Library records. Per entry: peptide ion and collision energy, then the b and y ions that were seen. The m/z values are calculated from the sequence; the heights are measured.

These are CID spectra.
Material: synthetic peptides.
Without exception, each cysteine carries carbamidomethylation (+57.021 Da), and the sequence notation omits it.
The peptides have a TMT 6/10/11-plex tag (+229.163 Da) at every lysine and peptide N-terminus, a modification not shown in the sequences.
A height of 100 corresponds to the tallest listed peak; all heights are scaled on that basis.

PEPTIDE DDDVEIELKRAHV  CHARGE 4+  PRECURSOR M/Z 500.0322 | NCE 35
```
318.213 2 <y(6)(3+)>
361.228 3 <y(7)(3+)>
398.922 36 <y(8)(3+)>
420.274 5 <y(5)(2+)>
441.936 8 <y(9)(3+)>
460.224 6 <b(2)>
474.959 30 <y(10)(3+)>
476.816 15 <y(6)(2+)>
482.283 3 <y(4)>
541.338 68 <y(7)(2+)>
557.982 3 <b(10)(3+)>
575.251 57 <b(3)>
581.661 12 <b(11)(3+)>
597.880 100 <y(8)(2+)>
627.347 21 <b(12)(3+)>
662.401 82 <y(9)(2+)>
674.319 32 <b(4)>
711.935 2 <y(10)(2+)>
803.362 26 <b(5)>
916.446 1 <b(6)>
```

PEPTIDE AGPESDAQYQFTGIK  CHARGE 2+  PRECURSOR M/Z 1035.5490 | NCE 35
```
301.207 3 <b(1)>
358.229 7 <b(2)>
376.276 35 <y(1)>
489.360 8 <y(2)>
543.313 1 <y(7)(2+)>
546.381 21 <y(3)>
584.324 20 <b(4)>
642.861 4 <y(9)(2+)>
647.429 22 <y(4)>
671.356 8 <b(5)>
700.375 1 <y(10)(2+)>
743.891 2 <y(11)(2+)>
786.383 100 <b(6)>
794.497 30 <y(5)>
808.412 2 <y(12)(2+)>
856.938 4 <y(13)(2+)>
857.420 13 <b(7)>
885.449 7 <y(14)(2+)>
922.556 16 <y(6)>
985.479 52 <b(8)>
1085.619 27 <y(7)>
1148.542 20 <b(9)>
1213.678 12 <y(8)>
1276.601 29 <b(10)>
1284.715 89 <y(9)>
1399.742 8 <y(10)>
1423.669 14 <b(11)>
1486.774 16 <y(11)>
1524.717 11 <b(12)>
1581.738 11 <b(13)>
1615.817 2 <y(12)>
1694.822 22 <b(14)>
1712.869 8 <y(13)>
1769.891 13 <y(14)>
```

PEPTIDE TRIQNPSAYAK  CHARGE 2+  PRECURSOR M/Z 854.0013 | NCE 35
```
331.218 6 <b(1)>
376.276 61 <y(1)>
447.313 49 <y(2)>
470.282 13 <b(6)(2+)>
487.319 26 <b(2)>
513.798 5 <b(7)(2+)>
549.317 8 <b(8)(2+)>
600.403 9 <b(3)>
610.376 62 <y(3)>
630.849 21 <b(9)(2+)>
666.367 13 <b(10)(2+)>
681.413 29 <y(4)>
688.896 15 <y(10)(2+)>
728.462 27 <b(4)>
768.445 37 <y(5)>
842.505 50 <b(5)>
865.498 100 <y(6)>
939.557 5 <b(6)>
979.541 37 <y(7)>
1026.589 12 <b(7)>
1097.626 36 <b(8)>
1107.600 21 <y(8)>
1220.684 32 <y(9)>
1260.690 40 <b(9)>
1331.727 55 <b(10)>
1376.785 3 <y(10)>
```

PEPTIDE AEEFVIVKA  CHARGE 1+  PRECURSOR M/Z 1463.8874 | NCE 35
```
430.250 2 <b(2)>
447.313 5 <y(2)>
546.381 11 <y(3)>
559.292 13 <b(3)>
659.465 12 <y(4)>
706.361 31 <b(4)>
758.534 4 <y(5)>
805.429 55 <b(5)>
905.602 8 <y(6)>
918.513 66 <b(6)>
1017.582 55 <b(7)>
1034.645 16 <y(7)>
1163.687 7 <y(8)>
1374.840 100 <b(8)>
```

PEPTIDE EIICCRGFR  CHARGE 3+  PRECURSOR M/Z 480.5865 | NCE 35
```
175.119 19 <y(1)>
268.159 5 <y(4)(2+)>
322.187 7 <y(2)>
348.174 15 <y(5)(2+)>
359.213 33 <b(1)>
379.209 48 <y(3)>
428.189 10 <y(6)(2+)>
472.297 100 <b(2)>
484.731 6 <y(7)(2+)>
531.275 33 <b(6)(2+)>
535.310 2 <y(4)>
541.273 40 <y(8)(2+)>
559.786 20 <b(7)(2+)>
585.381 74 <b(3)>
633.320 59 <b(8)(2+)>
695.341 1 <y(5)>
745.412 13 <b(4)>
855.371 1 <y(6)>
905.442 3 <b(5)>
```

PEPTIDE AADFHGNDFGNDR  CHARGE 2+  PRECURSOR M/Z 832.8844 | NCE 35
```
301.207 8 <b(1)>
372.244 7 <b(2)>
414.714 1 <b(6)(2+)>
447.689 1 <y(8)(2+)>
461.210 3 <y(4)>
487.271 76 <b(3)>
516.218 2 <y(9)(2+)>
529.249 4 <b(8)(2+)>
589.752 1 <y(10)(2+)>
602.783 2 <b(9)(2+)>
608.279 100 <y(5)>
631.294 4 <b(10)(2+)>
634.340 14 <b(4)>
647.266 2 <y(11)(2+)>
682.784 1 <y(12)(2+)>
688.315 3 <b(11)(2+)>
723.306 4 <y(6)>
745.829 10 <b(12)(2+)>
771.399 18 <b(5)>
894.370 20 <y(8)>
942.463 5 <b(7)>
1031.429 18 <y(9)>
1057.490 89 <b(8)>
1178.497 72 <y(10)>
1204.558 3 <b(9)>
1261.580 1 <b(10)>
1293.524 7 <y(11)>
1364.561 9 <y(12)>
1490.650 24 <b(12)>
```

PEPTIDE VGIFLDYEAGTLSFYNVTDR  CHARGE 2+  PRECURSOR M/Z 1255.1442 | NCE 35
```
386.260 7 <b(2)>
391.194 2 <y(3)>
490.262 4 <y(4)>
499.344 17 <b(3)>
604.305 3 <y(5)>
608.304 2 <y(10)(2+)>
636.815 1 <y(11)(2+)>
646.413 21 <b(4)>
759.497 17 <b(5)>
767.368 6 <y(6)>
818.386 1 <y(14)(2+)>
874.524 100 <b(6)>
875.900 30 <y(15)(2+)>
914.437 11 <y(7)>
932.442 4 <y(16)(2+)>
1001.469 20 <y(8)>
1005.976 4 <y(17)(2+)>
1037.587 15 <b(7)>
1062.518 2 <y(18)(2+)>
1091.029 5 <y(19)(2+)>
1114.553 10 <y(9)>
1166.630 44 <b(8)>
1215.600 14 <y(10)>
1237.667 27 <b(9)>
1272.622 18 <y(11)>
1294.688 7 <b(10)>
1343.659 34 <y(12)>
1395.736 7 <b(11)>
1472.702 15 <y(13)>
1508.820 6 <b(12)>
1595.852 6 <b(13)>
1635.765 73 <y(14)>
1742.920 2 <b(14)>
1750.792 17 <y(15)>
1863.876 12 <y(16)>
1905.984 4 <b(15)>
```

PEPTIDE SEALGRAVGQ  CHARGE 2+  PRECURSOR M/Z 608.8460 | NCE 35
```
204.098 13 <y(2)>
303.166 4 <y(3)>
317.202 22 <b(1)>
350.709 1 <y(7)(2+)>
374.203 4 <y(4)>
386.227 3 <y(8)(2+)>
422.248 67 <b(6)(2+)>
446.245 66 <b(2)>
450.749 6 <y(9)(2+)>
457.766 27 <b(7)(2+)>
507.301 94 <b(8)(2+)>
517.282 63 <b(3)>
530.305 19 <y(5)>
535.811 100 <b(9)(2+)>
587.326 83 <y(6)>
630.366 47 <b(4)>
687.387 11 <b(5)>
700.410 24 <y(7)>
771.447 77 <y(8)>
843.489 6 <b(6)>
900.490 27 <y(9)>
914.526 2 <b(7)>
1013.594 4 <b(8)>
1070.616 10 <b(9)>
```

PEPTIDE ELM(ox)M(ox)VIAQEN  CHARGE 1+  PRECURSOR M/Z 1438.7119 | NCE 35
```
472.297 6 <b(2)>
619.332 5 <b(3)>
766.368 8 <b(4)>
865.436 28 <b(5)>
967.422 2 <y(8)>
978.520 62 <b(6)>
1049.557 54 <b(7)>
1080.506 2 <y(9)>
1177.616 63 <b(8)>
1306.658 100 <b(9)>
```

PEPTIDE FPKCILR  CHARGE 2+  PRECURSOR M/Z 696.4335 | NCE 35
```
288.203 2 <y(2)>
377.239 50 <b(1)>
401.287 3 <y(3)>
474.291 1 <b(2)>
496.294 3 <b(4)(2+)>
508.318 53 <y(6)(2+)>
552.836 16 <b(5)(2+)>
561.318 4 <y(4)>
609.378 33 <b(6)(2+)>
831.549 4 <b(3)>
918.576 2 <y(5)>
991.580 1 <b(4)>
1015.628 100 <y(6)>
1104.664 7 <b(5)>
1217.748 32 <b(6)>
```